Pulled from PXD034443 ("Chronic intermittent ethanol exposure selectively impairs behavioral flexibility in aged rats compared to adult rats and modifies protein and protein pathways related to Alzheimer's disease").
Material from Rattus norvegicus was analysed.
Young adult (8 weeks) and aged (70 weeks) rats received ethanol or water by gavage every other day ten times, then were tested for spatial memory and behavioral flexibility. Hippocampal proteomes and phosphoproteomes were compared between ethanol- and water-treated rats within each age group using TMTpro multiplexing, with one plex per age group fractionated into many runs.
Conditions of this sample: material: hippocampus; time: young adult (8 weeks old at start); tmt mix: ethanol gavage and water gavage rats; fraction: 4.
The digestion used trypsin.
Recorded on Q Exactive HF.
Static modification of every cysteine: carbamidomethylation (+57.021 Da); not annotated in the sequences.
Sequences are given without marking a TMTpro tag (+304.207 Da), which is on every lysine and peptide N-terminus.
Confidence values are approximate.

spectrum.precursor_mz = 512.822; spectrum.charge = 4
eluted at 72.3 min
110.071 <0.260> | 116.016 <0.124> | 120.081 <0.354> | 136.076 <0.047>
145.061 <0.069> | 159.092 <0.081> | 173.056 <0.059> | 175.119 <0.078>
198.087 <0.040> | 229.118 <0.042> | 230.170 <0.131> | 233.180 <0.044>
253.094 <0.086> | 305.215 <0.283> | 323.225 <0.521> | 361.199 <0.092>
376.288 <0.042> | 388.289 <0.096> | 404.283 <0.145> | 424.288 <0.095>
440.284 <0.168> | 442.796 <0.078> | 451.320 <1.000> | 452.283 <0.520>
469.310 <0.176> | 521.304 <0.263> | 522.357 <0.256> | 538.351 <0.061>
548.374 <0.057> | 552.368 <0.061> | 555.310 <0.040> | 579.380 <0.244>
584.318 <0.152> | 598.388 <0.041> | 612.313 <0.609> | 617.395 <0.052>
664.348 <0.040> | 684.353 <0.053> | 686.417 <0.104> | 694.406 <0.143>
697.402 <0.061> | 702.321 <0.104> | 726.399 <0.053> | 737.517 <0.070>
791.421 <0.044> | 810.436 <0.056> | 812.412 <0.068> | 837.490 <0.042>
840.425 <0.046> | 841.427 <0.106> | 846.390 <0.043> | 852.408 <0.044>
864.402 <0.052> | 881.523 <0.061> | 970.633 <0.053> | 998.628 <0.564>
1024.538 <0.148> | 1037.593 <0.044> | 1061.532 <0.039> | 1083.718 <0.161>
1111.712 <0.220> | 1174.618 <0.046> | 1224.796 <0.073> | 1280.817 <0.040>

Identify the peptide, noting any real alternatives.
1) KFNILGTNTK, almost certain

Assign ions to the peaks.
451.320: y1, 552.368: y2, 737.517: b1, 442.796: b2^2+, 998.628: b3, 1111.712: b4, 1224.796: b5, 970.633: a3, 1083.718: a4, 120.081: immonium F, 305.215: tag ion